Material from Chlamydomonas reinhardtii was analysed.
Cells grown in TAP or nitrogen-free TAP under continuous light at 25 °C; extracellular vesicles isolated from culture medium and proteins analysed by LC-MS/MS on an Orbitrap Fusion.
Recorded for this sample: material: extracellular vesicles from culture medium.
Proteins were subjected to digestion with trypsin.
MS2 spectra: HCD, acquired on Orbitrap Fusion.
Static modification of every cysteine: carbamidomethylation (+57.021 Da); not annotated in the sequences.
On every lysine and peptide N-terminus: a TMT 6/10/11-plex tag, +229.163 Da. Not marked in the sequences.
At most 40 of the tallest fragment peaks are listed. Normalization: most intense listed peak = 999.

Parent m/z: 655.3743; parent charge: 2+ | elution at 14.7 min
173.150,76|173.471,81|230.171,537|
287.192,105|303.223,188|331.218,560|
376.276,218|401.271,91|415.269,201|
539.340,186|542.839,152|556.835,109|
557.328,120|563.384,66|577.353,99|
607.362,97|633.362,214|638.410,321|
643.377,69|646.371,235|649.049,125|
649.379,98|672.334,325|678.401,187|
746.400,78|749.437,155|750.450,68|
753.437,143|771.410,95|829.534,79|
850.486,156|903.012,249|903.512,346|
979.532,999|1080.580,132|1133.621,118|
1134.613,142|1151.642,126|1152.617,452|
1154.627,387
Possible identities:
#1 TPEDVYK [near certain, 99%]
PTMs: only the fixed ones
Elemental formula: C54[13C]8H98N10[15N]2O18
Calculated mass: 1308.7331 Da
Precursor error: +0.7 ppm
Intensity explained: 43%
Cleavages seen: 5 of 6
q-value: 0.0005
Protein's organism: Chlamydomonas reinhardtii
Precursor neutral mass: 1308.734 Da
Residues whose order the peaks leave open: P2-E3
Identified fragments: y1 +K (376.276); y2 +Y (539.340); y3 +V (638.410); y4 +D (753.437); y6 +PE (979.532); b1 +T (331.218); b5 (771.410); a1 (303.223); precursor-H2O++ (646.371); intact tag (230.171)